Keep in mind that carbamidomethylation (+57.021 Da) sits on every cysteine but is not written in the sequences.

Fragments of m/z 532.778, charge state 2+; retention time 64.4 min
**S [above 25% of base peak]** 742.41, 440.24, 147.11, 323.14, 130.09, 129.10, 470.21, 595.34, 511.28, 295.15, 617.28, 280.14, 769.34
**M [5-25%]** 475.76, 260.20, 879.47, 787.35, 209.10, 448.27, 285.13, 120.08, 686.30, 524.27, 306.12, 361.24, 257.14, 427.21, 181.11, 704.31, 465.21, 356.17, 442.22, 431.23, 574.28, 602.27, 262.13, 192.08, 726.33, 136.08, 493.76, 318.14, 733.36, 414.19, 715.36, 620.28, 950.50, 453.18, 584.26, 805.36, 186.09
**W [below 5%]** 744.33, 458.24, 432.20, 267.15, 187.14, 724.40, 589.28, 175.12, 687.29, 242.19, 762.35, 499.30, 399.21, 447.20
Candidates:
1. [Carbamyl]-AAHFFSTLK (near certain, 99%)
Mods: carbamylation on the N-terminus
Elemental formula: C50H73N13O13
Intensity explained: 77%
Backbone bonds with an ion: 8 of 8
Protein match: Acylglycerol kinase, mitochondrial (AGK, Q53H12)
Protein's organism: Homo sapiens
Assigned peaks: 120.08 immonium F, 129.10 y1-H2O, 130.09 y1-NH3, 147.11 y1, 181.11 int AH-CO, 186.09 b2, 209.10 int AH, 242.19 y2-H2O, 257.14 int HF-CO, 260.20 y2, 285.13 int HF, 295.15 a3, 323.14 b3, 356.17 int AHF, 361.24 y3, 431.23 y7-H2O^2, 440.24 y7^2, 442.22 a4, 448.27 y4, 470.21 b4, 475.76 y8^2, 524.27 precursor-NH3^2, 589.28 a5, 595.34 y5, 617.28 b5, 686.30 b6-H2O, 704.31 b6, 724.40 y6-H2O, 742.41 y6, 787.35 b7-H2O, 805.36 b7, 879.47 y7, 950.50 y8

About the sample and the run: The sample material stems from Homo sapiens. The peptides result from digestion with trypsin. Precursors were fragmented using HCD.